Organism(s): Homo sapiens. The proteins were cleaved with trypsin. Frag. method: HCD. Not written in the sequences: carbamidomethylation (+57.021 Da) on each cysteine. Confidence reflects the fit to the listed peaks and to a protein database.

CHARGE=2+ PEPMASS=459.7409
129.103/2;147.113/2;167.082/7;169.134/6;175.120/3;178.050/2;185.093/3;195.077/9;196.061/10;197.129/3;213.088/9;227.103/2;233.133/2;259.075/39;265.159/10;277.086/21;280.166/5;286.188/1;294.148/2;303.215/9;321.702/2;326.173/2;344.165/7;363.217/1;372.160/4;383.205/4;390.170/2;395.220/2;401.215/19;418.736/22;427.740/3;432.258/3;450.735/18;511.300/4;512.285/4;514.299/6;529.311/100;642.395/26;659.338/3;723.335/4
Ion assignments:
147.113,y1
303.215,y2
432.258,y3
529.311,y4
265.159,y4++
642.395,y5
321.702,y5++
395.220,y6++
277.086,b2
390.170,b3
129.103,y1-H2O
286.188,y2-NH3
511.300,y4-H2O
512.285,y4-NH3
363.217,y6-CH4SO++
213.088,b2-CH4SO
259.075,b2-H2O
326.173,b3-CH4SO
372.160,b3-H2O
427.740,p-CH4SO++
450.735,p-H2O++
227.103,internal PE
383.205,internal PER
Sequence: EM[Oxidation]IPERK (99%)
Mods: oxidation on M2; Molecular formula: C38H67N11O13S; Bonds covered: 6 of 6; Organism: Homo sapiens; Precursor neutral mass: 917.467 Da; Order not fixed by the main ion series: none